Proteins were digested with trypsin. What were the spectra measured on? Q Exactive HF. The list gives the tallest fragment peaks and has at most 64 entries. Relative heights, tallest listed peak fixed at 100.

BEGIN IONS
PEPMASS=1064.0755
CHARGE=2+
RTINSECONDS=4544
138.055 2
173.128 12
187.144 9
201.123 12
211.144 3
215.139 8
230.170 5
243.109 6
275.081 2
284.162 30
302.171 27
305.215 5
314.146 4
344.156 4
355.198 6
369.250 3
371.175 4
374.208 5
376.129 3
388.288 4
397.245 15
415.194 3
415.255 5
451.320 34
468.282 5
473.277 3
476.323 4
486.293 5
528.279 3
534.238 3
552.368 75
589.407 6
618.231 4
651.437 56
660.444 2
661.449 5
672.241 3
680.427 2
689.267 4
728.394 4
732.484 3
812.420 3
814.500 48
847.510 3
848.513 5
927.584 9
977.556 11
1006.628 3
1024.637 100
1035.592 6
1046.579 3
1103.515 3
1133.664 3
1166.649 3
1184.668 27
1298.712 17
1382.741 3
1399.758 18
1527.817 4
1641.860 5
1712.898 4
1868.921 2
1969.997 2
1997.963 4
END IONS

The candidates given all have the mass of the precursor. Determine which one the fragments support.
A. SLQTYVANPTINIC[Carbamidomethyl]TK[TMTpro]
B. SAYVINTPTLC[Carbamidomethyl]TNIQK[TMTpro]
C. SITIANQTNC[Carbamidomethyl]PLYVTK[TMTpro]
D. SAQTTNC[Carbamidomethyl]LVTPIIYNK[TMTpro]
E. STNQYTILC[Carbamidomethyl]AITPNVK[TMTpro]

SITIANQTNC[Carbamidomethyl]PLYVTK[TMTpro], choice C. Compare the matched b and y ions: 3 for A, 1 for B, 18 for C, 1 for D and 1 for E.

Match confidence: confident
Marked peaks: y6+ (1024.64) | y2+ (552.37) | y3+ (651.44) | y4+ (814.50) | y1+ (451.32) | b3-H2O+ (284.16) | b3+ (302.17) | y7+ (1184.67) | y9+ (1399.76) | y8+ (1298.71) | b4-H2O+ (397.25) | a2+ (173.13) | b2+ (201.12) | internal-IT-CO (187.14) | y5+ (927.58) | internal-IT (215.14) | internal-NQ (243.11) | y11+ (1641.86) | whole tag (305.22) | internal-PLY (374.21) | b4+ (415.26) | b5+ (486.29) | b5-H2O+ (468.28) | internal-NQT (344.16) | b7+ (728.39) | y10+ (1527.82) | y12+ (1712.90) | internal-C[Carbamidomethyl]PL (371.18) | internal-ANQ (314.15) | y6-H2O+ (1006.63) | internal-ANQT (415.19) | y7-H2O+ (1166.65) | b8-NH3+ (812.42) | b10+ (1103.52) | y9-NH3+ (1382.74) | internal-C[Carbamidomethyl]PLY (534.24) | internal-PLYV (473.28) | internal-TNC[Carbamidomethyl] (376.13) | internal-PL (211.14) | internal-NC[Carbamidomethyl] (275.08)